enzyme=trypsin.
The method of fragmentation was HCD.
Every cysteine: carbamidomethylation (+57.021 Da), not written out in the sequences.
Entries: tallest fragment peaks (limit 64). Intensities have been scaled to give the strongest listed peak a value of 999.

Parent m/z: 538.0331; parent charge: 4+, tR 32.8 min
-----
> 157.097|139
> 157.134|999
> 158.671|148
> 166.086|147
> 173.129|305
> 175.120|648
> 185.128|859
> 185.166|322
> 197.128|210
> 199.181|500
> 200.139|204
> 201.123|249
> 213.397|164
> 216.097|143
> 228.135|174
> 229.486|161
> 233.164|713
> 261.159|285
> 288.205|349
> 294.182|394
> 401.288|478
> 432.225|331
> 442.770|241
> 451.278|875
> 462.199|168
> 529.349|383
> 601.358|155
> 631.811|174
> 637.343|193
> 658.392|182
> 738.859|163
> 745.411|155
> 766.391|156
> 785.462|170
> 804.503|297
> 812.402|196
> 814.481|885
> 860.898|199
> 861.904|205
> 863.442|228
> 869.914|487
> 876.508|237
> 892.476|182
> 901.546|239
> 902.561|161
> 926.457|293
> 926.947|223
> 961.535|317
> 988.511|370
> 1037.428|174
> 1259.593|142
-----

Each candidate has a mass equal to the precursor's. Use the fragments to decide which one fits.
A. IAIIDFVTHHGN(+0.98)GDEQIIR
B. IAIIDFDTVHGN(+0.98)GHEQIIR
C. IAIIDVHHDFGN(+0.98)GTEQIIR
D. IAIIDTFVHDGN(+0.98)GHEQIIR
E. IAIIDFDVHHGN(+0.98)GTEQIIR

Option E.

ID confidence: highly likely, 95%
Matched peaks: 175.12 [y1], 288.21 [y2], 401.29 [y3], 529.35 [y4], 658.39 [y5], 988.51 [y9], 631.81 [y11^2+], 738.86 [y13^2+], 812.40 [y14^2+], 869.91 [y15^2+], 926.46 [y16^2+], 185.13 [b2], 157.13 [a2]